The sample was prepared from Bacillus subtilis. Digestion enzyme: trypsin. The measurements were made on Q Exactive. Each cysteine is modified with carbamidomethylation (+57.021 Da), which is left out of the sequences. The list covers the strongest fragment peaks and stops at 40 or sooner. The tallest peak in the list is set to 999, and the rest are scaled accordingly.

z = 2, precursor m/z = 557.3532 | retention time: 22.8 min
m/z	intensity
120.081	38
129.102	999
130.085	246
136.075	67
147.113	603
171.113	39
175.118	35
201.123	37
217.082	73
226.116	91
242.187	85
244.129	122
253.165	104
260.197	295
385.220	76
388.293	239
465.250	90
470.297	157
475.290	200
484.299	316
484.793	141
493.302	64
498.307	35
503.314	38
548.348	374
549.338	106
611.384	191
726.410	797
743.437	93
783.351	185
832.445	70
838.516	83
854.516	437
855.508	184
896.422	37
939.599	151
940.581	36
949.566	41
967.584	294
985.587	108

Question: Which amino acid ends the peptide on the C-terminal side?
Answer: That is lysine (K).

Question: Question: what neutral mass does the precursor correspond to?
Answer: M = (m/z − 1.00728) × 2 = 1112.692 Da.

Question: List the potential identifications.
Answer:
1. IRDIIDKLK (99%)

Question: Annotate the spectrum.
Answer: 129.102 -> y1-18, 726.410 -> b6, 147.113 -> y1, 854.516 -> b7, 548.348 -> p-18(2+), 484.299 -> b8(2+), 260.197 -> y2, 967.584 -> b8, 130.085 -> y1-17, 388.293 -> y3, 475.290 -> b8-18(2+), 611.384 -> b5, 470.297 -> int. IIDK, 939.599 -> a8, 244.129 -> int. DK, 253.165 -> b2-17, 242.187 -> y2-18, 385.220 -> b3, 949.566 -> b8-18, 503.314 -> y4, 498.307 -> b4

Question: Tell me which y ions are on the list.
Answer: y1, y2, y3 and y4.

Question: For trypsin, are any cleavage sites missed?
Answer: 2, after R2 and K7.

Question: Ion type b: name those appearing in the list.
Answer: b3, b4, b5, b6, b7 and b8.